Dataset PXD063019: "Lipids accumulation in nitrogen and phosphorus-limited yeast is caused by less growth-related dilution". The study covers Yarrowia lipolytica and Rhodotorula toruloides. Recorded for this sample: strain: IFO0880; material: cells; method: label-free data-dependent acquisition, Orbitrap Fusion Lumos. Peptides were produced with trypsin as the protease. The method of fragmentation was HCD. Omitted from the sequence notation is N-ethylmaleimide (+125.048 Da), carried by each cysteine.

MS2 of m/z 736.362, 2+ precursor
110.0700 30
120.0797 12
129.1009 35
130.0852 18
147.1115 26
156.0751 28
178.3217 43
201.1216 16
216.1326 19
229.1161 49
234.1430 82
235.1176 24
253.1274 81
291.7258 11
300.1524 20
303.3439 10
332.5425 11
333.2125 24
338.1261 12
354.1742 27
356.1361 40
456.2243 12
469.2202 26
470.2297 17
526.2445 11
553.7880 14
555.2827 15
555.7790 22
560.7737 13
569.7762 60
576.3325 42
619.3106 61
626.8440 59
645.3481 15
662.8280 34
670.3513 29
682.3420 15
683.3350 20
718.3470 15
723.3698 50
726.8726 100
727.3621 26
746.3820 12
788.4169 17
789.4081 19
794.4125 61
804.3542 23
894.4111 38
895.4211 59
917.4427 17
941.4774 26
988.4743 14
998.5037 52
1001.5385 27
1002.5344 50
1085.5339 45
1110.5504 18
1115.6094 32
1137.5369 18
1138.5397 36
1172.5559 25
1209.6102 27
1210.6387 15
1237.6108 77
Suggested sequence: LDASSGFAGAQITPH (0.99)
Modifications: none
Formula: C64H98N18O22
Monoisotopic mass: 1470.7103 Da
Matched intensity: 28%
Bonds covered: 10 of 14
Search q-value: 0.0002
Measured neutral mass: 1470.709 Da
Cleavage: one end was not made by the enzyme
Order not shown by the fragments: L1-D2, G9-I12
Explained peaks:
110.0700 30 = immonium H
120.0797 12 = immonium F
129.1009 35 = n/a
130.0852 18 = n/a
147.1115 26 = n/a
156.0751 28 = y1
178.3217 43 = n/a
201.1216 16 = a2
216.1326 19 = n/a
229.1161 49 = b2
234.1430 82 = n/a
235.1176 24 = y2-H2O
253.1274 81 = y2
291.7258 11 = n/a
300.1524 20 = b3
303.3439 10 = n/a
332.5425 11 = n/a
333.2125 24 = n/a
338.1261 12 = n/a
354.1742 27 = y3
356.1361 40 = n/a
456.2243 12 = n/a
469.2202 26 = n/a
470.2297 17 = n/a
526.2445 11 = n/a
553.7880 14 = n/a
555.2827 15 = n/a
555.7790 22 = n/a
560.7737 13 = n/a
569.7762 60 = n/a
576.3325 42 = n/a
619.3106 61 = n/a
626.8440 59 = n/a
645.3481 15 = n/a
662.8280 34 = n/a
670.3513 29 = n/a
682.3420 15 = n/a
683.3350 20 = n/a
718.3470 15 = n/a
723.3698 50 = y7
726.8726 100 = n/a
727.3621 26 = n/a
746.3820 12 = n/a
788.4169 17 = n/a
789.4081 19 = n/a
794.4125 61 = y8
804.3542 23 = n/a
894.4111 38 = n/a
895.4211 59 = n/a
917.4427 17 = n/a
941.4774 26 = y9
988.4743 14 = n/a
998.5037 52 = y10
1001.5385 27 = n/a
1002.5344 50 = n/a
1085.5339 45 = y11
1110.5504 18 = n/a
1115.6094 32 = n/a
1137.5369 18 = n/a
1138.5397 36 = n/a
1172.5559 25 = y12
1209.6102 27 = n/a
1210.6387 15 = n/a
1237.6108 77 = n/a